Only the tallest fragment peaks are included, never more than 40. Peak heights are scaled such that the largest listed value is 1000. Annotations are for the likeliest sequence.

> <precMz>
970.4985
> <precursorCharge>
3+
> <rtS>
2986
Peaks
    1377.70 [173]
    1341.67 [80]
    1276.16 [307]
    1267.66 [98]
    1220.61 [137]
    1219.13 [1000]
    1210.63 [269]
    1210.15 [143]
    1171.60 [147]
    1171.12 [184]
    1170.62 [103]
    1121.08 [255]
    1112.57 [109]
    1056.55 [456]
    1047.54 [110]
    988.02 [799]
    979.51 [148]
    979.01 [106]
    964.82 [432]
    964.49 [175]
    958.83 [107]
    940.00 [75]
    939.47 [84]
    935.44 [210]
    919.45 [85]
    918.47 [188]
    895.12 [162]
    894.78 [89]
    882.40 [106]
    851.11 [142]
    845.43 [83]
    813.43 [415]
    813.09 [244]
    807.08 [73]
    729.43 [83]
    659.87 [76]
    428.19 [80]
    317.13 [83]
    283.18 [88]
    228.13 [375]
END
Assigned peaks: y6 (729.43), y18^2 (988.02), y19^2 (1056.55), y20^2 (1121.08), y21^2 (1170.62), y22^2 (1219.13), y23^2 (1276.16), y24^2 (1341.67), y25^3 (918.47), b3 (228.13), b9 (935.44), y18-18^2 (979.01), y18-17^2 (979.51), y19-18^2 (1047.54), y20-17^2 (1112.57), y22-18^2 (1210.15), y22-17^2 (1210.63), y23-17^2 (1267.66), prec-18^3 (964.49), prec-17^3 (964.82), internal GKP (283.18), internal AMN (317.13), y21^2 M+1 (1171.12)
Peptide: GVAMNPVEHPFGGGNH[Oxidation]QHIGKPSTIRR
Estimated probability: 0.15
Lower-ranked matches: GVAMNPVEHPFGGGNHQH[Oxidation]IGKPSTIRR, probability 0.15; GVAMNPVEHP[Oxidation]FGGGNHQHIGKPSTIRR, probability 0.10

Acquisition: The specimen is from Homo sapiens. Digested with trypsin. The instrument was Q Exactive HF, and the fragmentation method was HCD.